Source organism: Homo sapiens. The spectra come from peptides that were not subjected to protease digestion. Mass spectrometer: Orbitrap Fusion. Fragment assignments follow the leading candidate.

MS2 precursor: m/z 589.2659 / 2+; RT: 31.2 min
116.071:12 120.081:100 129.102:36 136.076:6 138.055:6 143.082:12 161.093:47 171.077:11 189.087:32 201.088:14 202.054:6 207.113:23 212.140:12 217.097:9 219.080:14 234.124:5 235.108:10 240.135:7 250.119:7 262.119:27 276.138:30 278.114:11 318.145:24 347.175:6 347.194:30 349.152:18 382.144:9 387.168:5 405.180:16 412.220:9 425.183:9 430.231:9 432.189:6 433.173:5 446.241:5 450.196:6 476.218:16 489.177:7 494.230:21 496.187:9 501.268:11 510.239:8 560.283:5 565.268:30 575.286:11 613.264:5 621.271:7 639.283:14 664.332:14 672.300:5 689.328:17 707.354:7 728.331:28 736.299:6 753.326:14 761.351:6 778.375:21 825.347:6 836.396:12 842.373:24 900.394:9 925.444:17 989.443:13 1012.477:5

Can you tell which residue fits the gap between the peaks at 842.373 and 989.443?
The spacing of 147.070 matches phenylalanine (F), whose residue mass is 147.068.

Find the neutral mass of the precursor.
M = (m/z − 1.00728) × 2 = 1176.517 Da.

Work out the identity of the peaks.
347.194 [y3] | 494.230 [y4] | 565.268 [y5] | 728.331 [y6] | 842.373 [y7] | 989.443 [y8] | 189.087 [b2] | 450.196 [b4] | 613.264 [b5] | 201.088 [y2-H2O] | 430.231 [y4-CH4SO] | 476.218 [y4-H2O] | 501.268 [y5-CH4SO] | 664.332 [y6-CH4SO] | 778.375 [y7-CH4SO] | 825.347 [y7-NH3] | 925.444 [y8-CH4SO] | 1012.477 [y9-CH4SO] | 171.077 [b2-H2O] | 318.145 [b3-H2O] | 432.189 [b4-H2O] | 433.173 [b4-NH3] | 161.093 [a2] | 207.113 [internal-SF-CO] | 217.097 [internal-SF-H2O] | 219.080 [internal-AM(+15.99)] | 234.124 [internal-FN-CO] | 235.108 [internal-SF] | 250.119 [internal-NY-CO] | 262.119 [internal-FN] | 276.138 [internal-M(+15.99)K] | 278.114 [internal-NY] | 347.175 [internal-AM(+15.99)K] | 349.152 [internal-SFN] | 382.144 [internal-YAM(+15.99)] | 387.168 [internal-M(+15.99)KE-H2O] | 405.180 [internal-M(+15.99)KE] | 425.183 [internal-FNY] | 496.187 [internal-NYAM(+15.99)] | 510.239 [internal-YAM(+15.99)K] | 120.081 [immonium F] | 136.076 [immonium Y]

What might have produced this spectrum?
TSFNYAM(+15.99)KEA 0.99

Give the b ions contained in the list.
b2, b4 and b5.

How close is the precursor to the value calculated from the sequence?
The theoretical m/z is 589.2633, which gives an error of +4.3 ppm.

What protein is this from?
NAD(P)H dehydrogenase [quinone] 1 (NQO1, P15559), residues 16 to 25.